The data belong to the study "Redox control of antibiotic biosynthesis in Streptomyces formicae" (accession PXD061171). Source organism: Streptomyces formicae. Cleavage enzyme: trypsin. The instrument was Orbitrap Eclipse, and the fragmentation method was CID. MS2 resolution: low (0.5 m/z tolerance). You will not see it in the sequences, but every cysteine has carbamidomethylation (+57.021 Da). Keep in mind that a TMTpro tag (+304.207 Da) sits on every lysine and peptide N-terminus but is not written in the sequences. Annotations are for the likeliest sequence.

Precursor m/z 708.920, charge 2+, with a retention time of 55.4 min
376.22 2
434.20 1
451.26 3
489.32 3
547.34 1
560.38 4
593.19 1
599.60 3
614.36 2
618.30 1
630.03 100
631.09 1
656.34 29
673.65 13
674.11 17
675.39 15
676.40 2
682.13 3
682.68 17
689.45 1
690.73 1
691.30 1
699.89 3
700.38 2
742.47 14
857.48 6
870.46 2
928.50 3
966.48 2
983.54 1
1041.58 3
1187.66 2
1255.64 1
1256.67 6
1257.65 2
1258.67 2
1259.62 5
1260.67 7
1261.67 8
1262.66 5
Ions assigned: 451.26 = y(1), 689.45 = b(4), 699.89 = parent-H2O^2
Plausible peptides:
1. EIAAYNK - probable, 90%
PTMs: only the fixed ones
Chemical formula: C52[13C]14H107N11[15N]4O18
Cleavages seen: 2 of 6
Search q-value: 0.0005
Protein's organism: Streptomyces formicae
Neutral mass: 1415.825 Da
Order taken from the database: E1-A4, Y5-N6